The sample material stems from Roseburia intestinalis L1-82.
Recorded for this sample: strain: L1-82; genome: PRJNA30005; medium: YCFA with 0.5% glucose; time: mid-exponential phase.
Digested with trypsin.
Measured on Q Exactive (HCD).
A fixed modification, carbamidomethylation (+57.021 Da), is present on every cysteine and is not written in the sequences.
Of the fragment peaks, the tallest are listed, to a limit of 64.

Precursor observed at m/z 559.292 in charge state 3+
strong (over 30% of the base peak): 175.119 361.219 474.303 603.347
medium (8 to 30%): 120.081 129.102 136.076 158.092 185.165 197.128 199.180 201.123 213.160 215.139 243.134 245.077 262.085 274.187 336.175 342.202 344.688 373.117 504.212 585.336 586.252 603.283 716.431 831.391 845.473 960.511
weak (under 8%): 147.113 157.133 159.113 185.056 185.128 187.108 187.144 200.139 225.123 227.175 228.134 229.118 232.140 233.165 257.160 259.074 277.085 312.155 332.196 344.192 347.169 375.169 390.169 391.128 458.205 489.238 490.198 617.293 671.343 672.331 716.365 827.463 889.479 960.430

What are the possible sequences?
VLEM(+15.99)NIDELELSVR (secure, 99%)

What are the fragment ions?
y1 (175.119), y2 (274.187), y3 (361.219), y4 (474.303), y5 (603.347), y6 (716.431), y7 (845.473), b2 (213.160), b3 (342.202), b4 (489.238), b5 (603.283), b6 (716.365), b7 (831.391), b8 (960.430), y1-NH3 (158.092), y2-NH3 (257.160), y3-NH3 (344.192), y5-H2O (585.336), y7-H2O (827.463), b5-NH3 (586.252), a2 (185.165), SV-CO internal (159.113), SV internal (187.108), NI-CO internal (200.139), LS internal (201.123), LE-CO internal (215.139), LE-H2O internal (225.123), NI internal (228.134), ID internal (229.118), LE internal (243.134), DE internal (245.077), EM(+15.99)-H2O internal (259.074), M(+15.99)N internal (262.085), EM(+15.99) internal (277.085), EM(+15.99)N-H2O internal (373.117), M(+15.99)NI internal (375.169), LEM(+15.99) internal (390.169), EM(+15.99)N internal (391.128), M(+15.99)NID internal (490.198), LEM(+15.99)N internal (504.212)

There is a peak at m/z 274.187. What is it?
The signal at m/z 274.187 corresponds to y2, namely the last 2 residues (VR), charge 1+.

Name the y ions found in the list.
y1, y2, y3, y4, y5, y6 and y7.

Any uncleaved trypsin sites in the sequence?
No missed cleavages.

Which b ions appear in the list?
b2, b3, b4, b5, b6, b7 and b8.